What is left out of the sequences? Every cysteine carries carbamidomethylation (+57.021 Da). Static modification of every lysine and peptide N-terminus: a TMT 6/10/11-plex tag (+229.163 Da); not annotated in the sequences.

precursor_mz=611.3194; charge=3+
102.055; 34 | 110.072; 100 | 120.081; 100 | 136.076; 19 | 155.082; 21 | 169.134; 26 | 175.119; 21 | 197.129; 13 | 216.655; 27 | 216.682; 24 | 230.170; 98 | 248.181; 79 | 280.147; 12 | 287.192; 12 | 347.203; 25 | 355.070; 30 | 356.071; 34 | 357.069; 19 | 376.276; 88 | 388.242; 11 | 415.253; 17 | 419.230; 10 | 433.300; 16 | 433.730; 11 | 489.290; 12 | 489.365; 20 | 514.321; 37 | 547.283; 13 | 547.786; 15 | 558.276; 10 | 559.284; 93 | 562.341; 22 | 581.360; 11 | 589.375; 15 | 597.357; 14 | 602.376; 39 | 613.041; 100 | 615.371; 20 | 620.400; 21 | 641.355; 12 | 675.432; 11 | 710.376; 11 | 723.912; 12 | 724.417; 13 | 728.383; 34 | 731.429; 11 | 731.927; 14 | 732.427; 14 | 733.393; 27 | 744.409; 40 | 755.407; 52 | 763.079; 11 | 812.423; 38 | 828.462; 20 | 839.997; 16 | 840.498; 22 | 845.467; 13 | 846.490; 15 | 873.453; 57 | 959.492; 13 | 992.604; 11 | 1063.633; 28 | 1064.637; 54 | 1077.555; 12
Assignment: NAVTQ[Deamidated]EFGPVPDTAR
Confidence in the match: 99%
Calculated monoisotopic mass: 1830.9315 Da
Precursor error: +2.7 ppm
Matched intensity: 37%
Cleavages seen: 10 of 14
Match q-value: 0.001
Organism: Rattus norvegicus
Order not fixed by the main ion series: N1-A2, P9-V10, P11-D12, T13-A14
Peaks accounted for: [(102.06, "immonium E"), (120.08, "immonium F"), (175.12, "y1"), (230.17, "tag ion"), (280.15, "y5²⁺"), (347.20, "y3"), (415.25, "b2"), (514.32, "b3"), (559.28, "y5"), (597.36, "b4-H2O"), (615.37, "b4"), (744.41, "b5"), (755.41, "y7"), (812.42, "y8"), (873.45, "b6"), (959.49, "y9"), (1077.56, "b8")]

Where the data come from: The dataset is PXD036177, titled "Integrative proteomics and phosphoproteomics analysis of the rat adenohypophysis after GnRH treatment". Species: Rattus norvegicus. Sample conditions: material: adenohypophysis; multiplexed conditions: negative control and GnRH (gonadorelin) treated. The enzyme used for digestion was trypsin. Instrument: Q Exactive HF (fragmentation by HCD).